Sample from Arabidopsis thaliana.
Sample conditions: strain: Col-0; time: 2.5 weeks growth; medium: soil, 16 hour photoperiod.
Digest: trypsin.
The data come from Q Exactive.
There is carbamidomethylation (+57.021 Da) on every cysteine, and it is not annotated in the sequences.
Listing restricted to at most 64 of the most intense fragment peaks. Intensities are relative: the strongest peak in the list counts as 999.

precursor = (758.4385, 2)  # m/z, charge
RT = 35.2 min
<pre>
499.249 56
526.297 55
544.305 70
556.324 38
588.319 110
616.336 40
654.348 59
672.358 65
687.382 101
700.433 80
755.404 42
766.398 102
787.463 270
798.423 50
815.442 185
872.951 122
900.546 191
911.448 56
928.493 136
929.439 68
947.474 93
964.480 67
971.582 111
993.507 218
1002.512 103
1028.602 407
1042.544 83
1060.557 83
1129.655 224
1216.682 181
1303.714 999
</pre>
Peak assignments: 556.32: y11-H2O²⁺ | 616.34: b7 | 700.43: y6 | 787.46: y7 | 900.55: y8 | 971.58: y9 | 1028.60: y10 | 1129.66: y11 | 1216.68: y12 | 1303.71: y13
Ranking:
- IVSSTGALSLTEIPK	firm
Elemental formula: C67H118N16O23; Share of listed intensity explained: 57%; Cleavages seen: 8 of 14; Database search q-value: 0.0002; Measured neutral mass: 1514.862 Da